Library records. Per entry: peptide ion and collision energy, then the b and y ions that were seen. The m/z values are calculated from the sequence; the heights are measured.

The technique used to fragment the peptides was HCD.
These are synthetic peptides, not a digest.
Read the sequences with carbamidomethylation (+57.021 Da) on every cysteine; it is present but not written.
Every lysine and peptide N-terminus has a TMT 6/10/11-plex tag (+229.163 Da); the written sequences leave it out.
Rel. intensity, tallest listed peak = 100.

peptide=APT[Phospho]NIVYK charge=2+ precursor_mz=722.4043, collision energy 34
301.207 100 b1
376.276 28 y1
398.260 3 b2
539.339 42 y2
572.304 2 y7++
579.274 3 b3
638.407 35 y3
693.317 2 b4
751.492 9 y4
806.401 5 b5
865.534 24 y5
905.469 3 b6
1143.601 3 y7

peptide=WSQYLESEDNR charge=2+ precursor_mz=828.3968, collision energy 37
175.119 20 y1
289.162 100 y2
404.189 9 y3
416.250 19 b1
503.282 12 b2
533.231 2 y4
620.263 16 y5
631.340 23 b3
749.306 3 y6
794.403 21 b4
862.390 5 y7
907.488 9 b5
1025.453 4 y8
1036.530 8 b6
1123.562 2 b7
1153.512 2 y9
1240.544 9 y10
1252.605 1 b8
1367.632 5 b9
1481.675 2 b10

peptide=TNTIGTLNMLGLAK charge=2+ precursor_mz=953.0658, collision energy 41
331.218 36 b1
376.276 85 y1
445.261 58 b2
447.313 62 y2
546.308 100 b3
560.397 23 y3
617.418 65 y4
659.393 48 b4
716.414 44 b5
730.502 27 y5
817.462 49 b6
861.543 18 y6
930.546 23 b7
975.586 16 y7
1044.589 52 b8
1088.670 9 y8
1175.629 20 b9
1189.718 4 y9
1246.739 15 y10
1288.713 7 b10
1345.735 10 b11
1359.823 3 y11
1458.819 3 b12
1529.856 2 b13